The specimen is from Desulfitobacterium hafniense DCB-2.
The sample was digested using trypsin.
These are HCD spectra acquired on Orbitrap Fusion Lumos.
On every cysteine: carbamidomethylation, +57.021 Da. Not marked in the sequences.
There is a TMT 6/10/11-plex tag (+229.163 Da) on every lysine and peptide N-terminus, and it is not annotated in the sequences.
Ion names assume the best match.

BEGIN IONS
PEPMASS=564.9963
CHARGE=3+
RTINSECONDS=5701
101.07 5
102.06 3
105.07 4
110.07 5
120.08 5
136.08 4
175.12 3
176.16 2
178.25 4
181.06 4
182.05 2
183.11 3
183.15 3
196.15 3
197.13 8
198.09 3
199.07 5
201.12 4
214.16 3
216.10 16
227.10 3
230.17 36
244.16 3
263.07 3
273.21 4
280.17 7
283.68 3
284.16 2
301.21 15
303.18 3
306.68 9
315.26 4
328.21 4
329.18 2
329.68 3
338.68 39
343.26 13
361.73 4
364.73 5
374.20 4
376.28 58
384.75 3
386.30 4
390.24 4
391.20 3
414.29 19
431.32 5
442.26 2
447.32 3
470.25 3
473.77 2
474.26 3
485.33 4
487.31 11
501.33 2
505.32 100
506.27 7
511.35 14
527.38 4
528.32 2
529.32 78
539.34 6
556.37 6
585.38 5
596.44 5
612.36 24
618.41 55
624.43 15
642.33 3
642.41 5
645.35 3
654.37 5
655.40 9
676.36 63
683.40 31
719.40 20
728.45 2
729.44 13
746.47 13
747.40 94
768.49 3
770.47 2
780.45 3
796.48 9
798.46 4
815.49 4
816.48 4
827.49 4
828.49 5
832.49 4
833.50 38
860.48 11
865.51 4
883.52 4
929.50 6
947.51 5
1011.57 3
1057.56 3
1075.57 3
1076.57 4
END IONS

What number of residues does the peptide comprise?
Residue count: 11.

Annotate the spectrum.
101.07 → Q immonium
102.06 → E immonium
183.11 → int LS-H2O
198.09 → int SQ-H2O
201.12 → int LS
216.10 → int SQ
230.17 → intact tag
244.16 → y2-H2O++
263.07 → int DM[Oxidation]
273.21 → a1+
301.21 → b1+
329.18 → int LSQ
364.73 → y4-H2O++
376.28 → y1+
386.30 → a2+
414.29 → b2+
487.31 → y2-H2O+
501.33 → a3+
505.32 → y2+
529.32 → b3+
612.36 → b4-CH4SO+
618.41 → y3+
676.36 → b4+
683.40 → b5-CH4SO+
719.40 → a5+
728.45 → y4-H2O+
729.44 → y4-NH3+
746.47 → y4+
747.40 → b5+
796.48 → b6-CH4SO+
815.49 → y5-H2O+
816.48 → y5-NH3+
832.49 → a6+
833.50 → y5+
860.48 → b6+
883.52 → b7-CH4SO+
929.50 → b7-H2O+
947.51 → b7+
1011.57 → b8-CH4SO+
1057.56 → b8-H2O+
1075.57 → b8+
1076.57 → b8+ iso1

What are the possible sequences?
ALDM[Oxidation]ALSQIEK
Assignment confidence: 0.99

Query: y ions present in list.
y1, y2, y3, y4 and y5.

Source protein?
Protein RecA (recA, B8G068), residues 9 to 19.

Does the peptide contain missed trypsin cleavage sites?
Zero missed sites.